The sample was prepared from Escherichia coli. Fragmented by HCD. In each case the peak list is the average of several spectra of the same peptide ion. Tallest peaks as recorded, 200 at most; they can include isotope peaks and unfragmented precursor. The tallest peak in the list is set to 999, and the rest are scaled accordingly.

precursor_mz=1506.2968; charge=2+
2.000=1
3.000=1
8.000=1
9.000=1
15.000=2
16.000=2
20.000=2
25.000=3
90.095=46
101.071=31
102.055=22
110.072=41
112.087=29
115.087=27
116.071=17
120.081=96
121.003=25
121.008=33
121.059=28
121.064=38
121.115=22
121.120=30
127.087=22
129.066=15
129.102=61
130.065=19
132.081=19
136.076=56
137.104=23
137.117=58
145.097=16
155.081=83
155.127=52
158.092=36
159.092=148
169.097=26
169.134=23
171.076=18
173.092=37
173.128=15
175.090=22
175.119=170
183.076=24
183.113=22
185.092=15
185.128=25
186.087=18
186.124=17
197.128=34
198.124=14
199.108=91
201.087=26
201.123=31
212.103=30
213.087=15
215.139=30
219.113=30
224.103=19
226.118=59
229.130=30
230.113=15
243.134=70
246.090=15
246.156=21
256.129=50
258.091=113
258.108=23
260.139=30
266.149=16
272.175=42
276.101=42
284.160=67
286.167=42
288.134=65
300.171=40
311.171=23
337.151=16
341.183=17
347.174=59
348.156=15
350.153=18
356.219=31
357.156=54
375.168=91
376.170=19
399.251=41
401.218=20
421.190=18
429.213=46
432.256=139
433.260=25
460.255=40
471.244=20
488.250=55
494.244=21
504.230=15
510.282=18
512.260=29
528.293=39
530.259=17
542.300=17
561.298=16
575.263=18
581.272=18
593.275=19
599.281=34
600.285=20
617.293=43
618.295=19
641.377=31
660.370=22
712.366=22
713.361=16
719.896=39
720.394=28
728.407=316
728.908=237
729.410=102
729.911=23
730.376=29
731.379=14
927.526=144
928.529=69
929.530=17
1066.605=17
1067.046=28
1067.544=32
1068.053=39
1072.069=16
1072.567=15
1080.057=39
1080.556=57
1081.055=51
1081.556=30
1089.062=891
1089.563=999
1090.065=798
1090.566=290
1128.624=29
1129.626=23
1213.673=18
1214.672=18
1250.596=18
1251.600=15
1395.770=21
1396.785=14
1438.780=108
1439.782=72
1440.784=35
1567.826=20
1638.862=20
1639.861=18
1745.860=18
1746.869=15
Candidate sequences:
* TQLVEQK(+8)ATCVFAEPQFRPAVVESVAR (90%)
Mods: a heavy SILAC label on K7
Molecular formula: C127[13C]6H215N35[15N]2O40S
Backbone bonds with an ion: 9 of 26
Protein match: High-affinity zinc uptake system protein ZnuA (znuA, P39172)
Residues the ladder does not order: T1-Q2, L3-K7, A8-E14, P15-R18, P19-V21, S24-V25
Ion assignments: 101.07 imm. Q, 102.06 imm. E, 112.09 imm. R-NH3, 120.08 imm. F, 145.10 AT-CO internal, 155.08 AT-H2O internal, 158.09 y1-NH3, 169.10 PA internal, 173.09 AT internal, 175.12 y1, 183.08 AE-H2O internal, 198.12 PQ-CO internal, 201.09 AE internal, 212.10 b2-H2O, 213.09 b2-NH3, 219.11 FA internal, 226.12 PQ internal, 229.13 y2-NH3, 230.11 b2, 246.16 y2, 258.09 ATC-H2O internal, 258.11 EQ internal, 276.10 ATC internal, 348.16 FAE internal, 350.15 CVF internal, 375.17 ATCV internal, 376.17 ATCV internal 13C, 421.19 CVFA internal, 432.26 y4, 433.26 y4 13C, 561.30 y5, 660.37 y6, 719.90 y13-NH3++, 720.39 y13-NH3++ 13C, 728.41 y13++, 728.91 y13++ 13C, 729.41 y13++ 13C2, 729.91 y13++ 13C3, 927.53 y9, 928.53 y9 13C, 929.53 y9 13C2, 1066.61 y10-NH3, 1080.06 y20-H2O++, 1080.56 y20-NH3++, 1081.06 y20-NH3++ 13C, 1081.56 y20-NH3++ 13C2, 1089.06 y20++, 1089.56 y20++ 13C, 1090.07 y20++ 13C2, 1090.57 y20++ 13C3, 1213.67 y11-NH3, 1214.67 y11-NH3 13C, 1438.78 y13-NH3, 1439.78 y13-NH3 13C, 1440.78 y13-NH3 13C2, 1567.83 y14-NH3, 1638.86 y15-NH3, 1639.86 y15-NH3 13C